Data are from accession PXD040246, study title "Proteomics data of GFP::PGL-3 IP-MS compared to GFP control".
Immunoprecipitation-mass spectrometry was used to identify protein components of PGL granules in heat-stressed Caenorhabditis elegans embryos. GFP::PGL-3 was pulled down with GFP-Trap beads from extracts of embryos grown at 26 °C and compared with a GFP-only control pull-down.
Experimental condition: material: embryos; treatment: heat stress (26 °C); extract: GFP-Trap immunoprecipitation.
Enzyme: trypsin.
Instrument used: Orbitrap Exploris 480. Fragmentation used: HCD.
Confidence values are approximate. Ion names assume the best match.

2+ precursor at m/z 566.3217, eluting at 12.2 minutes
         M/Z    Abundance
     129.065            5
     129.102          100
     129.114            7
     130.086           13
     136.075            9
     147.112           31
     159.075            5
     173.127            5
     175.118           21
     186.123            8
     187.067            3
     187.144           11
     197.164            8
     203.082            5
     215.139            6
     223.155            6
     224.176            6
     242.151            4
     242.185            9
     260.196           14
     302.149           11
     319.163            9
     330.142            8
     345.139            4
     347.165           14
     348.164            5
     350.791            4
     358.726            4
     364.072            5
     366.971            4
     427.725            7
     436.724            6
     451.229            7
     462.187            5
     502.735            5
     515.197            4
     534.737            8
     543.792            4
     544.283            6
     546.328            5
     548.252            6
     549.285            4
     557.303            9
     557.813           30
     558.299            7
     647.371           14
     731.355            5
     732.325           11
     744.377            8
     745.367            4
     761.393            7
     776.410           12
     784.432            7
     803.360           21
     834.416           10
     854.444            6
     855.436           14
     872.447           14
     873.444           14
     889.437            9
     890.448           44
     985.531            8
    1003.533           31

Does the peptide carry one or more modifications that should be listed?
No modifications to list.

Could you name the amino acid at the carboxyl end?
Lysine, K.

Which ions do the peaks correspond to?
y_1 +K (147.11), y_2 +L (260.20), y_5 +SAQ (546.33), y_6 +T (647.37), y_7 +E (776.41), y_8 +N (890.45), y_9 +L (1003.53), b_2 +KL (242.19), b_7 (744.38), b_8 +Q (872.45), b_8 2+ (436.72), b_9 +L (985.53), y_1-H2O (129.10), y_1-NH3 (130.09), b_2-H2O (224.18), b_8-H2O (854.44), b_8-H2O 2+ (427.73), prec-H2O 2+ (557.30), prec-NH3 2+ (557.81), int(SA) (159.08), int(QL) (242.15), int(NET) (345.14), b_8 isotope (873.44)

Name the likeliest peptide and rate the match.
1) KLNETSAQLK	high, 99%

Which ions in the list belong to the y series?
y1, y2, y5, y6, y7, y8 and y9.

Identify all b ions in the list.
b2, b7, b8 and b9.